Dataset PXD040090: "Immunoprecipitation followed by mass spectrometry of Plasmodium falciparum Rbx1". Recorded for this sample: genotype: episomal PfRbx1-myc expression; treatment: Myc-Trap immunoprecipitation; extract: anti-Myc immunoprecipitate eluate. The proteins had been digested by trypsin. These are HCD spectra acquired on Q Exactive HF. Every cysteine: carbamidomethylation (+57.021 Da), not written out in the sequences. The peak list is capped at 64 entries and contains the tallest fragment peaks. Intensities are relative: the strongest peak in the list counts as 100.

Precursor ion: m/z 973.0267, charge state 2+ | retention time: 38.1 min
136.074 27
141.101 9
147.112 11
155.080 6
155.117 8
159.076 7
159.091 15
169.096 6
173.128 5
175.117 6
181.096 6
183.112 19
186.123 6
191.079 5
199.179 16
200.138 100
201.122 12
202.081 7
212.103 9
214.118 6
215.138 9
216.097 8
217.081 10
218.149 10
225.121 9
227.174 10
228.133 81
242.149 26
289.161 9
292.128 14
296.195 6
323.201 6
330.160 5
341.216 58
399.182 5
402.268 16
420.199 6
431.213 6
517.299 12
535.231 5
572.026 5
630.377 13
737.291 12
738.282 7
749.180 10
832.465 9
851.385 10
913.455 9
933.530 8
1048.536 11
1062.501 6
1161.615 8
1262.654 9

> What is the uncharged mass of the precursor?
Result 1944.039 Da; calc: (m/z − 1.00728) × 2.

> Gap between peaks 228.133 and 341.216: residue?
For a gap of 113.083, the match is leucine or isoleucine (L/I), with residue mass 113.084.

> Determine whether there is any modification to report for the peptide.
No modifications to list.

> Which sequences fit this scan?
NILLNDTLDTTTIDALAK, probability 0.99

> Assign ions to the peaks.
200.14 is a2 | 228.13 is b2 | 341.22 is b3 | 402.27 is y4 | 199.18 is int IL-CO | 630.38 is y6 | 201.12 is y2-NH3 | 517.30 is y5 | 147.11 is y1 | 1048.54 is y10 | 227.17 is int IL | 218.15 is y2 | 217.08 is int DT | 832.47 is y8 | 215.14 is int TL | 1262.65 is y12 | 933.53 is y9 | 1161.62 is y11 | 431.21 is int TLDT | 323.20 is b3-H2O

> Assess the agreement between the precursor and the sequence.
Calculated m/z: 973.0280; error: -1.4 ppm.